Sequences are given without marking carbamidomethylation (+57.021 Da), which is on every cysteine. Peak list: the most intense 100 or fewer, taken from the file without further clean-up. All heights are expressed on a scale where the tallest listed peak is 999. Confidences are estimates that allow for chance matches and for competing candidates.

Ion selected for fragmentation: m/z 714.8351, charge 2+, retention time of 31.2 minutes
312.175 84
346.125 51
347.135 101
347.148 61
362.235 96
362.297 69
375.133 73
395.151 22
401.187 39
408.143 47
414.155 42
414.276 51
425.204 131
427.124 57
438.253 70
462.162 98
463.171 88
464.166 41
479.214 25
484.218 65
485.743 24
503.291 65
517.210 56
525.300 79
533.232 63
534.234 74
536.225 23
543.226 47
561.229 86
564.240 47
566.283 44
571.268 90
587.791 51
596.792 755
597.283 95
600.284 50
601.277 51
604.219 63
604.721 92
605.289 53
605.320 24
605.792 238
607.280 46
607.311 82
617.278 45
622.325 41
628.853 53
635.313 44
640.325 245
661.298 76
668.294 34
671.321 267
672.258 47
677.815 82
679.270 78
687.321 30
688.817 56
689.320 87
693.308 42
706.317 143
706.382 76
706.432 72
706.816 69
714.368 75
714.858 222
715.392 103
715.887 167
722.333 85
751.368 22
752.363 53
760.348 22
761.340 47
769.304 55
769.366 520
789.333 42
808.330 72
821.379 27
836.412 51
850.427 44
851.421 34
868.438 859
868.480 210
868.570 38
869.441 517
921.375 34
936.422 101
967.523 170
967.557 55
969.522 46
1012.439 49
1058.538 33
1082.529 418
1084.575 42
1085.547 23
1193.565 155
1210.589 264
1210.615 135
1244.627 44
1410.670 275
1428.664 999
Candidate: SMQDVVEDYKSK 99%
Calculated monoisotopic mass: 1427.6602 Da
Error: -3.2 ppm
Cleavages seen: 9 of 11
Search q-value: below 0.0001
Measured neutral mass: 1427.656 Da
Annotation: 362.235 y3, 525.300 y4, 640.325 y5, 769.366 y6, 868.438 y7, 1082.529 y9, 1210.589 y10, 605.792 y10^2+, 671.321 y11^2+, 347.135 b3, 462.162 b4, 561.229 b5, 789.333 b7, 622.325 y5-18, 751.368 y6-18, 850.427 y7-18, 1193.565 y10-17, 596.792 y10-18^2+, 597.283 y10-17^2+, 543.226 b5-18, 533.232 a5, 761.340 a7, 706.317 precursor-17^2+, 1428.664 precursor, 375.133 internal-MQD, 706.816 precursor-17^2+ M+1, 869.441 y7 M+1

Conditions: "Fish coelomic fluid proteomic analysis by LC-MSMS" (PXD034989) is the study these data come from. The protease used was trypsin. The instrument in this experiment was timsTOF Pro.